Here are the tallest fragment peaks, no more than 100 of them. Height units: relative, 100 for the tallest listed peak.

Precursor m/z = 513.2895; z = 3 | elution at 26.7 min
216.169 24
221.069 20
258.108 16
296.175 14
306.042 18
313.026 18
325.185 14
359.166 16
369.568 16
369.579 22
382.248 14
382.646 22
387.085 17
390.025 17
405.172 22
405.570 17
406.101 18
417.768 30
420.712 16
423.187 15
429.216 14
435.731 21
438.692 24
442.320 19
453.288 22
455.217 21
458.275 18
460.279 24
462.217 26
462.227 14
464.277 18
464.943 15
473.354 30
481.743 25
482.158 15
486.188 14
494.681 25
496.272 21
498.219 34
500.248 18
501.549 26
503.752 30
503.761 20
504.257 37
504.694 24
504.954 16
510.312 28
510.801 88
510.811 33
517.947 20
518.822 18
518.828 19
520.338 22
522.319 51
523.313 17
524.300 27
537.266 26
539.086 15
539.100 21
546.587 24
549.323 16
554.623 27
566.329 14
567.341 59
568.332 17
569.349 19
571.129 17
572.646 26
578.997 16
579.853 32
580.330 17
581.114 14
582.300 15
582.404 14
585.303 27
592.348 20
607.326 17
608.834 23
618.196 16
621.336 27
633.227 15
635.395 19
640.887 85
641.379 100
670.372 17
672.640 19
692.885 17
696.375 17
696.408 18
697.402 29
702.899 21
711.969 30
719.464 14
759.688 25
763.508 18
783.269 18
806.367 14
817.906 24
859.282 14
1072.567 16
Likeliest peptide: EQFIDAAKIIRHP
Assignment confidence: secure, 99%
Modifications: none; Formula: C70H112N20O19; Monoisotopic mass: 1536.8413 Da; Error: +3.5 ppm; Matched intensity: 20%; Cleavages seen: 8 of 12; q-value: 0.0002; From protein: trypsin (Prss3b, Q9CPN9); Residues: 86-98; Protein's organism: Mus musculus; Precursor neutral mass: 1536.847 Da; Stretches of unproven order: E1-Q2, I10-P13
Explained peaks: 258.11 -> b2; 382.25 -> y6^2+; 405.17 -> b3; 417.77 -> y7^2+; 453.29 -> y8^2+; 500.25 -> b4-H2O; 510.80 -> y9^2+; 522.32 -> y4; 567.34 -> y10^2+; 635.40 -> y5; 640.89 -> y11^2+; 702.90 -> b12-H2O^2+; 763.51 -> y6

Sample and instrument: The biological source of the sample is Mus musculus. Experimental condition: material: pancreas; extract: endogenous peptide extract. Enzyme field: none; sample not digested. Note that the instrument was timsTOF HT.